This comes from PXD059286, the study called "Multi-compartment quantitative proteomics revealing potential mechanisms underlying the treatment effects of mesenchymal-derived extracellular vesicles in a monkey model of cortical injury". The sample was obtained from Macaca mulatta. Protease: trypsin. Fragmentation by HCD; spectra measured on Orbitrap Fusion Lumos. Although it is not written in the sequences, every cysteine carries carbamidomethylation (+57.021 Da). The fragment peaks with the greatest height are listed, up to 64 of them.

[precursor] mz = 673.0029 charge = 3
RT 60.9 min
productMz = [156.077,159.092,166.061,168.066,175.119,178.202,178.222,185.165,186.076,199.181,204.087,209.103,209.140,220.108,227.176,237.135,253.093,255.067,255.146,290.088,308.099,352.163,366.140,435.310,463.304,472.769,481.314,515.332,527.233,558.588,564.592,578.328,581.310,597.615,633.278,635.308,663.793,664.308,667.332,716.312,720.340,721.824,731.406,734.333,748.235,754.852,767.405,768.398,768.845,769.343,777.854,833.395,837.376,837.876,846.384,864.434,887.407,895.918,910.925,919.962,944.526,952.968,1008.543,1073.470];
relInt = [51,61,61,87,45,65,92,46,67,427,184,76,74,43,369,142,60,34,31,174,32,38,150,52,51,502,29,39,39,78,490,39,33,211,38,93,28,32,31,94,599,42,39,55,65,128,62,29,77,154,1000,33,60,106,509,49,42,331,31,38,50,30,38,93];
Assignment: LIVHN(deam)GYCDGRSERNLL
Reliability: good
Lower-ranked matches: none in contention
Modified residues: deamidation on N5 | Molecular formula: C85H137N27O28S | Share of listed intensity explained: 71% | Order taken from the database: G6-D9, G10-R11, S12-E13, R14-L17
Peak assignments: 515.332: y4 | 731.406: y6 | 944.526: y8 | 472.769: y8²⁺ | 720.340: y12²⁺ | 777.854: y13²⁺ | 846.384: y14²⁺ | 564.592: y14³⁺ | 895.918: y15²⁺ | 597.615: y15³⁺ | 635.308: y16³⁺ | 227.176: b2 | 463.304: b4 | 578.328: b5 | 1073.470: b9 | 768.845: y13-H2O²⁺ | 769.343: y13-NH3²⁺ | 837.376: y14-H2O²⁺ | 837.876: y14-NH3²⁺ | 887.407: y15-NH3²⁺ | 199.181: a2 | 435.310: a4 | 667.332: precursor-NH3³⁺ | 209.140: internal-VH-CO | 237.135: internal-VH | 253.093: internal-HN(deam) | 352.163: internal-VHN(deam)